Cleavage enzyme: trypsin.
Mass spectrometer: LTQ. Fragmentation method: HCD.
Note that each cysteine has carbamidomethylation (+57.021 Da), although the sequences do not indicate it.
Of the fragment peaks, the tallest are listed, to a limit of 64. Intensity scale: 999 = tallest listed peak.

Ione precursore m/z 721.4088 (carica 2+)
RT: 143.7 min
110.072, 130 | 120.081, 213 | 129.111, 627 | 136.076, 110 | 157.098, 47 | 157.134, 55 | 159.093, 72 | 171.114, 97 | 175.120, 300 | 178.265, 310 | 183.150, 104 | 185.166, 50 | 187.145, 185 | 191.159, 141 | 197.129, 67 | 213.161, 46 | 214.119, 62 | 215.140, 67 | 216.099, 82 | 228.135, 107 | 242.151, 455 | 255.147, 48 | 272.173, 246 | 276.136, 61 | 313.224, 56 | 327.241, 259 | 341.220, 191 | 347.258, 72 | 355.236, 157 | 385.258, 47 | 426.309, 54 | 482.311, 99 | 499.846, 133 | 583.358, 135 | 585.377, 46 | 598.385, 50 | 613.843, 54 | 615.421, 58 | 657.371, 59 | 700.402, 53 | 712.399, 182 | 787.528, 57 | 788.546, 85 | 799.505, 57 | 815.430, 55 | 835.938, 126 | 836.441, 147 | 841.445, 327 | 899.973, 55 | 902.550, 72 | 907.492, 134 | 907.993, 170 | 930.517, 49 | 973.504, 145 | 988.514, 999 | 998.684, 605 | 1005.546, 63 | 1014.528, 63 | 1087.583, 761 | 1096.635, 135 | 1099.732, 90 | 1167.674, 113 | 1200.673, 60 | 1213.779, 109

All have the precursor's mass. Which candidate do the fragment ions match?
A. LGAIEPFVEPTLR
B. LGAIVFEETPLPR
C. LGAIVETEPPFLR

LGAIVFEETPLPR, candidate B. Match counts for b and y ions: 6 for A, 13 for B and 7 for C.

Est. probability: 0.99
Ions assigned: 175.12 is y1 | 272.17 is y2 | 385.26 is y3 | 482.31 is y4 | 583.36 is y5 | 712.40 is y6 | 841.45 is y7 | 988.51 is y8 | 1087.58 is y9 | 1200.67 is y10 | 171.11 is b2 | 242.15 is b3 | 355.24 is b4 | 255.15 is y2-NH3 | 327.24 is a4 | 185.17 is int IV-CO | 213.16 is int IV | 341.22 is int GAIV | 120.08 is F immonium